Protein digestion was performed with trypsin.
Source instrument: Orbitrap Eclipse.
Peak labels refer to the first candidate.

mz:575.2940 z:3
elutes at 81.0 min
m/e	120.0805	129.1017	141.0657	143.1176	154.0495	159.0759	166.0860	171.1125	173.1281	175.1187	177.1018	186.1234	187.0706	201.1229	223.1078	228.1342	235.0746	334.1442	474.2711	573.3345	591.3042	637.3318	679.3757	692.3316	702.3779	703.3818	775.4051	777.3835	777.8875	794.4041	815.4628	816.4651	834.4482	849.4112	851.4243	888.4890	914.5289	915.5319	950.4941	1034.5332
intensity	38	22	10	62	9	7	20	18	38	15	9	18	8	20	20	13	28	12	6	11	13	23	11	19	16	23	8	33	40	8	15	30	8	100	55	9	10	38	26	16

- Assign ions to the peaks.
  y1	175.1187
y5	637.3318
y7	849.4112
y9	1034.5332
y10++	591.3042
y12++	692.3316
y14++	777.3835
b2	171.1125
b3	228.1342
a2	143.1176
immonium F	120.0805
y14++ isotope	777.8875

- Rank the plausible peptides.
  AVGLSDFGKPDGYLER [99%]
Probable second peptide in the scan: SM[+15.9949]VLEVLEGR/2 at m/z 574.80, with b2 235.0746, b3 334.1442, y4 474.2711, y5 573.3345, y6 702.3779, y7 815.4628, y8 914.5289